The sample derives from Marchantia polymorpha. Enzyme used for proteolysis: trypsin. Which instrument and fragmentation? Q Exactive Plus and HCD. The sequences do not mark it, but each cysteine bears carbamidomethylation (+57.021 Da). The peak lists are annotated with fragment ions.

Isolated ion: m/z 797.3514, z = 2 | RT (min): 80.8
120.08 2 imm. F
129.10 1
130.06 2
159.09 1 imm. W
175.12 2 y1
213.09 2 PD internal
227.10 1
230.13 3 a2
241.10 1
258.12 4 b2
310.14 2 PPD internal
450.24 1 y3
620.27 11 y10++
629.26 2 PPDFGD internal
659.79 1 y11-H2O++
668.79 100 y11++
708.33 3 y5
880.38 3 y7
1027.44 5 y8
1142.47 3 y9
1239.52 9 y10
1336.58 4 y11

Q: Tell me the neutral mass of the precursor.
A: Neutral mass: 1592.688 Da; formula: (m/z − 1.00728) × 2.

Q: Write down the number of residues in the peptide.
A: Residues: 13.

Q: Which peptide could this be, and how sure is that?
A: WAPPDFGDEEQFR
Confidence in the match: firm

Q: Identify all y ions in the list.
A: y1, y3, y5, y7, y8, y9, y10 and y11.

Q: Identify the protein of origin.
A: Nuclear pore complex protein NUP1 (Mp_3g05990, A0AAF6AXW0), residues 351 to 363 (other genes whose proteins hold it: 1).

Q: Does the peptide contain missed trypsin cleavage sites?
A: Missed cleavages: none.

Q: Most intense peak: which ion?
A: Assignment for m/z 668.79: y11++, i.e. the last 11 residues (PPDFGDEEQFR), charge 2+.